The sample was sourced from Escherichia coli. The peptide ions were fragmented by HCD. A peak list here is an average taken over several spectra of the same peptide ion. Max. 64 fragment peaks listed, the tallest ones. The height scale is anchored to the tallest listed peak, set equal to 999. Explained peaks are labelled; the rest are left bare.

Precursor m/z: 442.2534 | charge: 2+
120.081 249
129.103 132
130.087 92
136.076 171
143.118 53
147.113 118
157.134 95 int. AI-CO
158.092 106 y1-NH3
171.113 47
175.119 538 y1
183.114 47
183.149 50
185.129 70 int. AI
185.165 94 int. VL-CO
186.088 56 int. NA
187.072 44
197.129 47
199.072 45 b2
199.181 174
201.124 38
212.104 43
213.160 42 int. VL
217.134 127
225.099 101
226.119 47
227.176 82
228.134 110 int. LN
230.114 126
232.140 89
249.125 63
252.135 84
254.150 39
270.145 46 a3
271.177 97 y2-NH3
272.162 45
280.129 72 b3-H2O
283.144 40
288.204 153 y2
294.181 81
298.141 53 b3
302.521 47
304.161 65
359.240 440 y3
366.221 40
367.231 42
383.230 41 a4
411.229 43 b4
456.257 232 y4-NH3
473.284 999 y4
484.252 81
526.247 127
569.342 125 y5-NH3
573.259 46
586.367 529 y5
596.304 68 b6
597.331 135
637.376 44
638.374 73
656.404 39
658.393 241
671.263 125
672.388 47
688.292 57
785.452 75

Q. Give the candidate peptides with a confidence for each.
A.
- Q(pyro)SVLNAIR (almost certain, 99%)

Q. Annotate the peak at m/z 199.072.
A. m/z 199.072 is labelled b2, which refers to the first 2 residues (QS), charge 1+.